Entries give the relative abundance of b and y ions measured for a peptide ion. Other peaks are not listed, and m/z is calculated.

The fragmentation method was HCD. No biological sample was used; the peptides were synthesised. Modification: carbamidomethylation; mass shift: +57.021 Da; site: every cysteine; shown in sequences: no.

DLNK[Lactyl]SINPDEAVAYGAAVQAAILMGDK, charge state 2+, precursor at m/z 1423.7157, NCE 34
147.11/14 <y1>
229.12/29 <b2>
262.14/11 <y2>
319.16/48 <y3>
343.16/38 <b3>
450.20/75 <y4>
543.28/100 <b4>
563.29/82 <y5>
630.31/24 <b5>
676.37/43 <y6>
743.39/7 <b6>
747.41/44 <y7>
818.44/53 <y8>
857.44/9 <b7>
946.50/47 <y9>
1045.57/31 <y10>
1116.61/34 <y11>
1187.65/14 <y12>
1244.67/78 <y13>
1407.73/47 <y14>
1478.77/70 <y15>
1577.84/20 <y16>
1648.87/16 <y17>
1777.92/11 <y18>
1989.99/25 <y20>

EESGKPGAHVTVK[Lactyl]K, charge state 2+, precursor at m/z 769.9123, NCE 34
147.11/5 <y1>
259.09/7 <b2>
347.23/36 <y2>
403.15/2 <b4>
446.30/7 <y3>
447.21/2 <b9++>
496.74/5 <b10++>
504.80/7 <y9++>
531.24/3 <b5>
547.27/4 <b11++>
547.34/15 <y4>
568.84/3 <y10++>
597.35/2 <y11++>
640.87/10 <y12++>
646.41/5 <y5>
696.86/6 <b13++>
705.39/4 <y13++>
756.35/2 <b8>
783.47/8 <y6>
854.51/2 <y7>
893.41/3 <b9>
911.53/6 <y8>
992.48/10 <b10>
1008.58/100 <y9>
1093.53/5 <b11>
1136.68/2 <y10>
1192.60/12 <b12>
1280.73/6 <y12>
1392.71/4 <b13>

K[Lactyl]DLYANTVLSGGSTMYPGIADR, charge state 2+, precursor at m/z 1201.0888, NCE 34
175.12/75 <y1>
290.15/13 <y2>
361.18/28 <y3>
474.27/5 <y4>
531.29/8 <y5>
628.34/100 <y6>
791.40/29 <y7>
887.42/4 <b16++>

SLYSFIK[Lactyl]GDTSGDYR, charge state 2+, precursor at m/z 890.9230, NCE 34
175.12/21 <y1>
201.12/29 <b2>
338.18/100 <y2>
364.19/11 <b3>
451.22/7 <b4>
453.21/2 <y3>
456.25/1 <b7++>
510.23/4 <y4>
535.74/2 <y9++>
592.28/2 <y10++>
597.26/7 <y5>
598.29/5 <b5>
698.31/38 <y6>
711.37/2 <b6>
813.34/9 <y7>
870.36/86 <y8>
1070.47/70 <y9>
1183.56/39 <y10>
1184.58/29 <b10>
1330.63/19 <y11>
1417.66/20 <y12>
1580.72/5 <y13>

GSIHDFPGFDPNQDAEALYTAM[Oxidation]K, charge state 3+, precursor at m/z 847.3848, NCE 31
147.11/21 <y1>
258.14/9 <b3>
294.15/44 <y2>
365.19/34 <y3>
395.20/16 <b4>
406.19/12 <b8++>
407.21/1 <y7++>
466.23/73 <y4>
510.23/65 <b5>
537.24/8 <b10++>
629.30/93 <y5>
657.30/100 <b6>
685.82/2 <y12++>
706.82/11 <b13++>
734.34/29 <y13++>
742.38/35 <y6>
799.85/13 <b15++>
811.37/23 <b8>
813.42/69 <y7>
864.37/7 <b16++>
899.89/2 <b17++>
942.46/27 <y8>
958.44/39 <b9>
1013.50/42 <y9>
1015.96/2 <y18++>
1073.47/99 <b10>
1073.48/99 <y19++>
1128.52/42 <y10>
1170.52/5 <b11>
1256.58/9 <y11>
1284.56/13 <b12>
1370.63/12 <y12>
1527.65/1 <b14>
1598.69/1 <b15>